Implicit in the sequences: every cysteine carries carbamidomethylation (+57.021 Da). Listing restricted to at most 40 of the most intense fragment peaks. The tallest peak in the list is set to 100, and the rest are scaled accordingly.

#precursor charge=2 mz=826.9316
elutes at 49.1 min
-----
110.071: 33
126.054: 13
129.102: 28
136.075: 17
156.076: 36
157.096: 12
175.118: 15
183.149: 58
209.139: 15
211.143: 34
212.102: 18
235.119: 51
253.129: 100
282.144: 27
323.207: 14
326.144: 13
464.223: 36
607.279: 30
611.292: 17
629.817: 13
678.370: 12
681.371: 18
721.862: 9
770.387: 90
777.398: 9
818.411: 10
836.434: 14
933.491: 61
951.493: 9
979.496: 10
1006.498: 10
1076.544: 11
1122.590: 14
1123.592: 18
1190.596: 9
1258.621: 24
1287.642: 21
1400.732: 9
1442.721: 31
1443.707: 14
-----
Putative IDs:
1. LPPSPNNPPKFPNPH (prob. 99%)
Formula: C77H113N21O20; Theoretical neutral mass: 1651.8471 Da; Precursor mass error: +1.0 ppm; Cleavages seen: 9 of 14; Source protein: Mucin-7 (MUC7, Q8TAX7); Residues: 74-88; Observed mass: 1651.849 Da; Residues whose order the peaks leave open: P3-S4, P5-N7, P9-K10, P12-N13
Interpreted peaks:
253.13: y2
770.39: y14(2+)
933.49: y8
183.15: a2
235.12: y2-18
156.08: y1
464.22: y4
211.14: b2
110.07: immonium H
1442.72: y13
607.28: internal PPSPNN
282.14: internal PPS
1258.62: y11
212.10: internal PN
681.37: internal PPKFPN
611.29: y5
323.21: internal PPK
836.43: y7
326.14: internal PNN
629.82: y11(2+)
818.41: p-17(2+)
721.86: y13(2+)
1400.73: b13

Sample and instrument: Organisms in this study: Mycobacterium tuberculosis and Homo sapiens. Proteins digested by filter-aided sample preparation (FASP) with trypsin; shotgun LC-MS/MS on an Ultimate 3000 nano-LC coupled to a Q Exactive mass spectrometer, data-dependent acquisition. Protein cleavage by trypsin. Spectra from Q Exactive, fragmentation method HCD.